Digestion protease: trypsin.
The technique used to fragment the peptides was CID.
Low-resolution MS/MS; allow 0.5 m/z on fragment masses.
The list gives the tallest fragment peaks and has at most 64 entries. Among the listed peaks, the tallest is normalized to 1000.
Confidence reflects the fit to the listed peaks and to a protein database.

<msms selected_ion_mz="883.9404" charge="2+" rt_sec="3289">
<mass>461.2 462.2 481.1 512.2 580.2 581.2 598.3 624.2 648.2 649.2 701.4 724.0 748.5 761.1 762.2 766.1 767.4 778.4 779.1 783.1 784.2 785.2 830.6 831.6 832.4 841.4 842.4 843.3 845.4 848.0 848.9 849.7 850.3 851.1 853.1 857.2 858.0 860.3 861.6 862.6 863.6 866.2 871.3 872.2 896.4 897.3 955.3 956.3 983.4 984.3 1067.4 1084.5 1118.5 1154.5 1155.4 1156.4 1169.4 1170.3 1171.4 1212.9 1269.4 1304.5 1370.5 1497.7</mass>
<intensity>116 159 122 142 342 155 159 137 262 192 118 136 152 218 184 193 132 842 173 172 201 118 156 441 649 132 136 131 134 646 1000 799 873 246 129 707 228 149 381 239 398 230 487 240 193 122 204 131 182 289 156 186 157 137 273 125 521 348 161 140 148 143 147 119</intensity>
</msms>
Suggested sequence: (cam)-GALVTVGQLSC(cam)YDQAK [very weak, 35%]
Measured neutral mass: 1765.866 Da
Labelled peaks: 461.2: y4 | 481.1: b5-H2O | 580.2: b6-H2O | 581.2: b6-H2O M+1 | 598.3: b6 | 624.2: y5 | 783.1: b8 | 784.2: y6 | 785.2: y6 M+1 | 853.1: y7-H2O | 871.3: y7 | 872.2: y7 M+1 | 896.4: b9 | 897.3: b9 M+1 | 983.4: b10 | 984.3: y8 | 1169.4: y10 | 1170.3: y10 M+1